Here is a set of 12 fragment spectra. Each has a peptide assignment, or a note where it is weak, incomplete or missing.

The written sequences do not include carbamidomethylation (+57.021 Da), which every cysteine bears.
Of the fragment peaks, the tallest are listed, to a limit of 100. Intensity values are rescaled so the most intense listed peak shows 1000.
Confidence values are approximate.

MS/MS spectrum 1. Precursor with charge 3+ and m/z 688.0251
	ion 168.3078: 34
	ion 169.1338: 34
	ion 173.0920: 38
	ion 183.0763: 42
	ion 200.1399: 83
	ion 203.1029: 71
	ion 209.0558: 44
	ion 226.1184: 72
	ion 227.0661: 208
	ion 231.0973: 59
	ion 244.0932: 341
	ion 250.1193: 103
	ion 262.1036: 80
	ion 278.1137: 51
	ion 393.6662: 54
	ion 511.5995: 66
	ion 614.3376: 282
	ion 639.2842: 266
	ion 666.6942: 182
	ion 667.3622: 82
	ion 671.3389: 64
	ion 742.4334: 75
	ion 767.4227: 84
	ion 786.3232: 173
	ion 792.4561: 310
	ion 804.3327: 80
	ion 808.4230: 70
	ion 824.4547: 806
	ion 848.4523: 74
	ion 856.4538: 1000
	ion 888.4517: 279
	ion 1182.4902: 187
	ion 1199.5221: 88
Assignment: no peptide assigned
Neutral mass: 2061.053 Da

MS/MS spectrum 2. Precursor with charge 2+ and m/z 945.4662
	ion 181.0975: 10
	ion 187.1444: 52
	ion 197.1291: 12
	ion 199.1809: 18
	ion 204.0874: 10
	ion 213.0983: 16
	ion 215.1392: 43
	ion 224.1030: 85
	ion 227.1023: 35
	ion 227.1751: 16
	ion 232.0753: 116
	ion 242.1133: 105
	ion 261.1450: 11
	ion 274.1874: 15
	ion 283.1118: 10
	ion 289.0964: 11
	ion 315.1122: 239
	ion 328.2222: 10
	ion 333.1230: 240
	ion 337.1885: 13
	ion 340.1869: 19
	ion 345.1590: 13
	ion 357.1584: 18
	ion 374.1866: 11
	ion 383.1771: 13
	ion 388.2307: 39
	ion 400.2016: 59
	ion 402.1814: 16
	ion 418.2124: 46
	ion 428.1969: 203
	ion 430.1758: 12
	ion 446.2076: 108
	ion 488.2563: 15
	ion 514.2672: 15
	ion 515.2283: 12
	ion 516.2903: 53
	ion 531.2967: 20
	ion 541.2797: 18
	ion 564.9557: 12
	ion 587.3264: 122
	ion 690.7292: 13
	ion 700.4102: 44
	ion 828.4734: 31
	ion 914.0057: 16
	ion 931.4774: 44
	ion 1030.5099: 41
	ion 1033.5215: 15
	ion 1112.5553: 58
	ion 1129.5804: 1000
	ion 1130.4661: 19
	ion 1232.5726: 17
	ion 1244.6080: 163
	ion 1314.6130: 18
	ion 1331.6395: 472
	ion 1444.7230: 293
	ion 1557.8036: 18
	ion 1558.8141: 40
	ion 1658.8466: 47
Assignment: unidentified
Neutral mass: 1888.918 Da

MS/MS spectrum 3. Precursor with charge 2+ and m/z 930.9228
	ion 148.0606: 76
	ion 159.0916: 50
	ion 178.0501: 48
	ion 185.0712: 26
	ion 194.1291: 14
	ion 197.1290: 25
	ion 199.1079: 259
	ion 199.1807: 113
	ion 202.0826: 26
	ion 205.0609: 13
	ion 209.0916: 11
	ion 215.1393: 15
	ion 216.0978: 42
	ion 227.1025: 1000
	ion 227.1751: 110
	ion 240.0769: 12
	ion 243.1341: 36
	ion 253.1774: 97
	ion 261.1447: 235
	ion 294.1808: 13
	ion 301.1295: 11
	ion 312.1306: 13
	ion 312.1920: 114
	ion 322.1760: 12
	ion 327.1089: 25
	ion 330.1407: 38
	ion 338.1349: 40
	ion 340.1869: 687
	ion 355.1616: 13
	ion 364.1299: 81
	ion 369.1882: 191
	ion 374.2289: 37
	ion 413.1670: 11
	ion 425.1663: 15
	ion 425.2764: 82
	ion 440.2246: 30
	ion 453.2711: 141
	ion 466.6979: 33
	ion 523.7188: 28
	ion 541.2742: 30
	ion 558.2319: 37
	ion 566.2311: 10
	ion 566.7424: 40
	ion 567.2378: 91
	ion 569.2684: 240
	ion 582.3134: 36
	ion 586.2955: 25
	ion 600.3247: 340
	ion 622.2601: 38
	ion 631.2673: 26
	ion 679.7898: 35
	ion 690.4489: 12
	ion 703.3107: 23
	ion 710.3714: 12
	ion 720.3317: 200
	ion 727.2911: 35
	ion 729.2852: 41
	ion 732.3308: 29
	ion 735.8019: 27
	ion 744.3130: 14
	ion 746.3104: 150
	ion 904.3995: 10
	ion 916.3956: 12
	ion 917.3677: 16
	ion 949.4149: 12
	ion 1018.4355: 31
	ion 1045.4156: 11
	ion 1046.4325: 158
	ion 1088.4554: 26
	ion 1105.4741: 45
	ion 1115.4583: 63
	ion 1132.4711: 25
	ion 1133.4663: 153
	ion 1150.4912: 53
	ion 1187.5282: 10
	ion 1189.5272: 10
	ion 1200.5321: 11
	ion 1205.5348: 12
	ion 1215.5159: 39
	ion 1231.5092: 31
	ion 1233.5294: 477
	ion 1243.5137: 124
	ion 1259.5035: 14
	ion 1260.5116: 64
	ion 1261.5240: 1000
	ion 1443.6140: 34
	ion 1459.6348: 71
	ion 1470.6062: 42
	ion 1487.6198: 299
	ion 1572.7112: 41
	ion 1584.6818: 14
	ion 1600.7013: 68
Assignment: none found
Neutral mass: 1859.831 Da

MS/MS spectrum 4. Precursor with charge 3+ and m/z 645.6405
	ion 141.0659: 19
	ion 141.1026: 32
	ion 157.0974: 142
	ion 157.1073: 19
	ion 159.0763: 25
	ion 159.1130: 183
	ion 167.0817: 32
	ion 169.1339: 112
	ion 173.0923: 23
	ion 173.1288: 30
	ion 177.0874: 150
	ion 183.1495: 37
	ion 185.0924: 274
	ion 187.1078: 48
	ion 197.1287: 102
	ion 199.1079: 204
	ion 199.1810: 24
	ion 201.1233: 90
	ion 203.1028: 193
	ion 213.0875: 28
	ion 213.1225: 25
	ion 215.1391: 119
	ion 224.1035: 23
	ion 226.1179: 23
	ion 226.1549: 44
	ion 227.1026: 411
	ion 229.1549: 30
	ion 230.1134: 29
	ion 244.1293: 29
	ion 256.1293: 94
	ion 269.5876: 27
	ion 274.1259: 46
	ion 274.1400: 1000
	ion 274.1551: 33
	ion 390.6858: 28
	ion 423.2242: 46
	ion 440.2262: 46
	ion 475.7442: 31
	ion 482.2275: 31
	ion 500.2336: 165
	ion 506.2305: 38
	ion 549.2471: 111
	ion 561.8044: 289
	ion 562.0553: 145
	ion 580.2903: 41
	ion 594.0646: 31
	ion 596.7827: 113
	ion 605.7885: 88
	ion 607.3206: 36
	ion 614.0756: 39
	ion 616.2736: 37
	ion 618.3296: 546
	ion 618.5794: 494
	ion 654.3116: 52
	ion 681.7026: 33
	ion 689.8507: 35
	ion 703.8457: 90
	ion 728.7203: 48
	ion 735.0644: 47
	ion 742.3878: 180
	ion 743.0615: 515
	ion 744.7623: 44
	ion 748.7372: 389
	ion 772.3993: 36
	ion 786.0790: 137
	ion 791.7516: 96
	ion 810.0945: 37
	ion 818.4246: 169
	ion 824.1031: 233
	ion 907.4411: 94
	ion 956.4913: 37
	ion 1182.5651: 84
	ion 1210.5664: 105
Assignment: unassigned
Neutral mass: 1933.900 Da

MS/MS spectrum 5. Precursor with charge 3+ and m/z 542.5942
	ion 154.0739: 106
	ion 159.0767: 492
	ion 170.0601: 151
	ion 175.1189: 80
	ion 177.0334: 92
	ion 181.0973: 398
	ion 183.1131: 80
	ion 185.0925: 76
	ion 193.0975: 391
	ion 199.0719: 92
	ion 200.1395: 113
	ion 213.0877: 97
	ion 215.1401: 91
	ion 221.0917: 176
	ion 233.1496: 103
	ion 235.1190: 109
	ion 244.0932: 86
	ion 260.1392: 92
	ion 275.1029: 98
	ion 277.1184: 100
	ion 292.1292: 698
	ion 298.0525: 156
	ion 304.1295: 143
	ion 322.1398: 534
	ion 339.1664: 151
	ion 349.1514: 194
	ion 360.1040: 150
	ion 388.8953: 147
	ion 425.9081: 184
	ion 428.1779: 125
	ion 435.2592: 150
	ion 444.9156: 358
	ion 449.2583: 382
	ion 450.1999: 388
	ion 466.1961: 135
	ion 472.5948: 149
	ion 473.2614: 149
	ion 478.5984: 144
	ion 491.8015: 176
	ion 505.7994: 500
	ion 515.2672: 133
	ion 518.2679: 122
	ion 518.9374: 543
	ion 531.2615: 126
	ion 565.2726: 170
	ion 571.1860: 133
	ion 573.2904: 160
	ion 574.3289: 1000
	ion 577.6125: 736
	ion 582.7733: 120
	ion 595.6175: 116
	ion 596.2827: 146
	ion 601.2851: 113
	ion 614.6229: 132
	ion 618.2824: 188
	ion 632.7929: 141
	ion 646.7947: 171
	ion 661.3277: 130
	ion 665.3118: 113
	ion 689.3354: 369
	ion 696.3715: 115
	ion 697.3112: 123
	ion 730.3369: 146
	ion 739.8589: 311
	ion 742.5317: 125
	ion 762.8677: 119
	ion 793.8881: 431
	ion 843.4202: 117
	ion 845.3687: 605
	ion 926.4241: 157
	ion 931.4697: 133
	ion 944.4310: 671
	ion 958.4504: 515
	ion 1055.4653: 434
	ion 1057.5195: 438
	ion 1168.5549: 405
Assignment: not identified
Neutral mass: 1624.761 Da

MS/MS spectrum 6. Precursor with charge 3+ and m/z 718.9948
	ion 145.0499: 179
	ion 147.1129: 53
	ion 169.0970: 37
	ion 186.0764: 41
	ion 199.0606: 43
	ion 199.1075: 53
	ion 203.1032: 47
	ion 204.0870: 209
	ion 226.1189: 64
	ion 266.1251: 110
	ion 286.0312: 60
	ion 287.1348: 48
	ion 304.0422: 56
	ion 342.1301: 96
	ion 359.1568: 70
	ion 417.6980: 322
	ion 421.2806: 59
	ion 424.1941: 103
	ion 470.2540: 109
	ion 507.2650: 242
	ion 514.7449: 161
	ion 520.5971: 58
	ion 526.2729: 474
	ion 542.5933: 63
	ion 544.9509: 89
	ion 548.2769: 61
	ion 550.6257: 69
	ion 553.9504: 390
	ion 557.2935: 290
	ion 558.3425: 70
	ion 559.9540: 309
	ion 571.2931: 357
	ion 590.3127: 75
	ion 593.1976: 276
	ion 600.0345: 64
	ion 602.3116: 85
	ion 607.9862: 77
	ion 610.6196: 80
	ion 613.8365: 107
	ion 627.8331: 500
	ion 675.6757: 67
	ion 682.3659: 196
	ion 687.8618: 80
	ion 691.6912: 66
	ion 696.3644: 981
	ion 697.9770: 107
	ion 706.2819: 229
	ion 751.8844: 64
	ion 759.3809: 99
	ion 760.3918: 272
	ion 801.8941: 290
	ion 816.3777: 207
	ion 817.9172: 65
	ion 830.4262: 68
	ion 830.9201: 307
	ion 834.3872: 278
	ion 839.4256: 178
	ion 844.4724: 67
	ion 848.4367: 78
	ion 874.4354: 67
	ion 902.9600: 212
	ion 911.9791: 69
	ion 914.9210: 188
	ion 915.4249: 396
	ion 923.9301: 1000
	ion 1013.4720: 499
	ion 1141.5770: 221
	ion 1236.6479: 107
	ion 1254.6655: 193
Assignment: no reliable match
Neutral mass: 2153.963 Da

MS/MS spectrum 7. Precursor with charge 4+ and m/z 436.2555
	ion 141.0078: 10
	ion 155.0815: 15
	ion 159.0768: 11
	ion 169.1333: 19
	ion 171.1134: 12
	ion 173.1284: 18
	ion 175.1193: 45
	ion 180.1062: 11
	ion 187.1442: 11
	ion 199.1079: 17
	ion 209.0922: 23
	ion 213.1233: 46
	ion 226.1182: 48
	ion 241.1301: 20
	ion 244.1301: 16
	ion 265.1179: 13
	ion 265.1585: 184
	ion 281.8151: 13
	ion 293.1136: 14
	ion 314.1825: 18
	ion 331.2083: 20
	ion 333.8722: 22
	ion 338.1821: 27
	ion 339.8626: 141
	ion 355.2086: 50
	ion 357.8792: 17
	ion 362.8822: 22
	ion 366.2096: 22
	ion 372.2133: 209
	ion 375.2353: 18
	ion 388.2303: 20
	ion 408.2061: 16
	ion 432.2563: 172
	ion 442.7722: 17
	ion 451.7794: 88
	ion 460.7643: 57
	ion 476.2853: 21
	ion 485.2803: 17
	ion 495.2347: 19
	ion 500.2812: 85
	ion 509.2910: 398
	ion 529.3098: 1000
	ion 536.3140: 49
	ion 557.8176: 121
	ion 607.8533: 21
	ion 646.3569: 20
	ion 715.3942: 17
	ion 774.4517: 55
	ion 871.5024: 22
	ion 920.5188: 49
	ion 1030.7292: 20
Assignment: DKKKKYEPPVPTRVG
P(correct): 95%
Calculated mass: 1740.9887 Da; Mass error: +2.4 ppm; Organism: Mus musculus; Neutral mass: 1740.993 Da; Residues the ladder does not order: D1-K2, K3-E7, R13-G15
Explained peaks: 529.31 y5 | 509.29 b8++ | 372.21 b9+++ | 265.16 y5++ | 432.26 y4 | 339.86 b8+++ | 557.82 b9++ | 500.28 b8-H2O++ | 460.76 b7++ | 774.45 b6-NH3 | 355.21 int(PTR) | 920.52 b7 | 226.12 b2-H2O | 871.50 p++ | 331.21 y3 | 314.18 y3-NH3 | 199.11 int(PT) | 244.13 b2 | 293.11 int(YE) | 265.12 int(YE-CO) | 171.11 int(PT-CO)

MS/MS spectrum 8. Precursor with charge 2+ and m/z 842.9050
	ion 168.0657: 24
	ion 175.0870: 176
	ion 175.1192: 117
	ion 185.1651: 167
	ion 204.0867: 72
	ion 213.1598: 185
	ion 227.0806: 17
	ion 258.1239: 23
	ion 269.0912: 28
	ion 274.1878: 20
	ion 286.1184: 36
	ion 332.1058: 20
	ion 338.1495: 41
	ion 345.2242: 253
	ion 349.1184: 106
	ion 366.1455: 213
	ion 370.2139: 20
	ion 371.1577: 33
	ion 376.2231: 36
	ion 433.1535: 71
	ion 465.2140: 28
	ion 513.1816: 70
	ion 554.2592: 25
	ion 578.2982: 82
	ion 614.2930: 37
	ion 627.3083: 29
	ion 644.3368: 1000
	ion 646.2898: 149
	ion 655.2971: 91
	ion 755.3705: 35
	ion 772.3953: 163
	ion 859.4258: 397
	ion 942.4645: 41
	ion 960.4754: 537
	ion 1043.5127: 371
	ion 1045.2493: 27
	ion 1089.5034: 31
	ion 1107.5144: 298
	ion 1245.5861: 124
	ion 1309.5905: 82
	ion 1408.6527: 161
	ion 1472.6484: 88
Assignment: unknown
Neutral mass: 1683.795 Da

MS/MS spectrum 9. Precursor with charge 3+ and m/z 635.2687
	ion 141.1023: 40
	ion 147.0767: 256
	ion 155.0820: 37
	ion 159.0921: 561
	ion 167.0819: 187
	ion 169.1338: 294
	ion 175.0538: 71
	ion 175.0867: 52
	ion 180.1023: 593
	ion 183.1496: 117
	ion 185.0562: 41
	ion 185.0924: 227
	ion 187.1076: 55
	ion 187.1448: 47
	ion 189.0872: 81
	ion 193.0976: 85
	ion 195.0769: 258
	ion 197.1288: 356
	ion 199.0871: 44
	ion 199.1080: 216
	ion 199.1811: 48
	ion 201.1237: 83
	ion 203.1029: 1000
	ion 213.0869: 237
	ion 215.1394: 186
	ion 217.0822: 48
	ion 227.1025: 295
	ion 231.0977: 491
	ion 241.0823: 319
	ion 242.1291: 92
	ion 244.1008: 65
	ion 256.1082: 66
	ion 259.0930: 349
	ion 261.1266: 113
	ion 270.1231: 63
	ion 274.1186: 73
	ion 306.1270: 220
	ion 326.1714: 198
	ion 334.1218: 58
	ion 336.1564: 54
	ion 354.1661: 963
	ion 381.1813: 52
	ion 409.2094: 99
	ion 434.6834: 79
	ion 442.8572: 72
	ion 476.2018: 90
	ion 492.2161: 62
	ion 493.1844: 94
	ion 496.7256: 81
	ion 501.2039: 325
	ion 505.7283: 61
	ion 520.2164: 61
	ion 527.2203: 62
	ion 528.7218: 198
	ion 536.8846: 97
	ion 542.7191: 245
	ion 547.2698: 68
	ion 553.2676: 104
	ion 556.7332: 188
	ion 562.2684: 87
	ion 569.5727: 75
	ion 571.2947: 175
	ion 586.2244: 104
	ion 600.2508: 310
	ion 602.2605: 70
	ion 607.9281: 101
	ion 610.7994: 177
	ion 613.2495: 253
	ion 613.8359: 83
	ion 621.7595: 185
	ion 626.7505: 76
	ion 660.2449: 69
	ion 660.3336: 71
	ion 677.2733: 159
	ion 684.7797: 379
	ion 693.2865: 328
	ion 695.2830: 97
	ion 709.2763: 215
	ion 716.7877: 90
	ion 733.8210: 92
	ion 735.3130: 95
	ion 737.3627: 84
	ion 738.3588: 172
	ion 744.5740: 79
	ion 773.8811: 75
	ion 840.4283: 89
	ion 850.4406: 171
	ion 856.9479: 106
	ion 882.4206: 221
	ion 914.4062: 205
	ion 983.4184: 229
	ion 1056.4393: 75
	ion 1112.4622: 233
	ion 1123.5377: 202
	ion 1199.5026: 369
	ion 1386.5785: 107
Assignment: no reliable match
Neutral mass: 1902.784 Da

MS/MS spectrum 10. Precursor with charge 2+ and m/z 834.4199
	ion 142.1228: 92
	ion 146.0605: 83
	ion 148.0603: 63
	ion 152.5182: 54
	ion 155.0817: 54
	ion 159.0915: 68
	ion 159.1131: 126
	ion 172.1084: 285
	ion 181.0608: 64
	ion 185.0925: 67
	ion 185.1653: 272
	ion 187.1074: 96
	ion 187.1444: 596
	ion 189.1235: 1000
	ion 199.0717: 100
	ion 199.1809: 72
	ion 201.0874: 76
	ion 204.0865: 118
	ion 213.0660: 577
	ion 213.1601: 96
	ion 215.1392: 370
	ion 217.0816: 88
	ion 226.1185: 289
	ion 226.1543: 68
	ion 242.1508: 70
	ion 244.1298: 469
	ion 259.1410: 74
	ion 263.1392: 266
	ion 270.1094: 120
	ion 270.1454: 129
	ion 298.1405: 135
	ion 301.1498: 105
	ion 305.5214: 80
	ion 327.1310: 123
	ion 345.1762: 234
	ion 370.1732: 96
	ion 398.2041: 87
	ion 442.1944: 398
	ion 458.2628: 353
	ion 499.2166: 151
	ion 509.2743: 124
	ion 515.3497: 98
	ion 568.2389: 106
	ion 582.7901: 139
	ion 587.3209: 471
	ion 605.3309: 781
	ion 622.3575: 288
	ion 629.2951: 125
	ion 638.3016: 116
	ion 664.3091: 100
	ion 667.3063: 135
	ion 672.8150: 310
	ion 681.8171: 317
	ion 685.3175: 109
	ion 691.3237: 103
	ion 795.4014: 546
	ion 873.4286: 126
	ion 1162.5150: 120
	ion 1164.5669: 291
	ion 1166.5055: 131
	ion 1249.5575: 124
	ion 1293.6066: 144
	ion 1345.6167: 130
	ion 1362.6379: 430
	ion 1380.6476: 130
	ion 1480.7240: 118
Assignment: no confident match
Neutral mass: 1666.825 Da

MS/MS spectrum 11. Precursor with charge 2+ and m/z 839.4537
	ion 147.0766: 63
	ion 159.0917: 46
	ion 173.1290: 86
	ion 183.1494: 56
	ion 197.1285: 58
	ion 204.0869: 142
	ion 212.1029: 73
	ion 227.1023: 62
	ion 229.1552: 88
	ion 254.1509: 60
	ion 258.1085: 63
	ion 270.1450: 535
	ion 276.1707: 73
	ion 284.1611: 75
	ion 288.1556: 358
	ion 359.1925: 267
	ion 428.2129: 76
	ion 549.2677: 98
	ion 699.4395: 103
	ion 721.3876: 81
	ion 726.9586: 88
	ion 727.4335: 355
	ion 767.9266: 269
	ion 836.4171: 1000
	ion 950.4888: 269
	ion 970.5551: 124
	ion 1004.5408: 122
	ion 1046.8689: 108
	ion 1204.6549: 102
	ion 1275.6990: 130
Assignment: none found
Neutral mass: 1676.893 Da

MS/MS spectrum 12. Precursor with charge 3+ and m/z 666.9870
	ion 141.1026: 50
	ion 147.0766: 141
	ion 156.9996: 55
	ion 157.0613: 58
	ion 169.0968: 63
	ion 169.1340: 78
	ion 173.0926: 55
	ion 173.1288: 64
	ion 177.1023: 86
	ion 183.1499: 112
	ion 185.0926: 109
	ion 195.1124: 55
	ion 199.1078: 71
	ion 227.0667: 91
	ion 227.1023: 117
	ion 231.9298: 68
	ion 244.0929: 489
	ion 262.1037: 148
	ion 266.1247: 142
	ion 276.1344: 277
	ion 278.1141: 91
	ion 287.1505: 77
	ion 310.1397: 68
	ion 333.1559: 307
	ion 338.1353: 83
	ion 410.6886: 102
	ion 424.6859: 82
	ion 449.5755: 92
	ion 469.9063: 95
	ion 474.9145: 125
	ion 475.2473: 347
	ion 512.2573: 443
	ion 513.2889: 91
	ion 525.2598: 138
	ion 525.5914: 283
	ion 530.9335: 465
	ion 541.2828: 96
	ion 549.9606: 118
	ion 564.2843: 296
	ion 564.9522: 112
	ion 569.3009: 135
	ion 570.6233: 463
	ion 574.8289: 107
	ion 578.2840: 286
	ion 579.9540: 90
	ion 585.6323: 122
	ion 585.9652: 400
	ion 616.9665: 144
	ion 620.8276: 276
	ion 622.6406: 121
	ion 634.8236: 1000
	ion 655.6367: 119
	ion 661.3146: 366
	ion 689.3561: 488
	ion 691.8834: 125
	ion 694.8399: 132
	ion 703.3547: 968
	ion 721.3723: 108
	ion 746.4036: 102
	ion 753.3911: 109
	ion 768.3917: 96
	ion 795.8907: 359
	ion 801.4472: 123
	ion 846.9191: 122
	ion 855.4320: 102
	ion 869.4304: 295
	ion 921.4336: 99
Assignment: unassigned
Neutral mass: 1997.939 Da

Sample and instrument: The study identifies MHC class II peptides from Francisella tularensis presented by mouse bone marrow-derived dendritic cells infected with the LVS strain or its dsbA deletion mutant, with lipopolysaccharide-stimulated uninfected cells as controls. It also compares the proteomes of in vitro cultured LVS and LVS dsbA mutant bacteria by label-free quantitation. Was there a digestion step? No, the peptides were measured without protease treatment. Spectra were acquired on Q Exactive.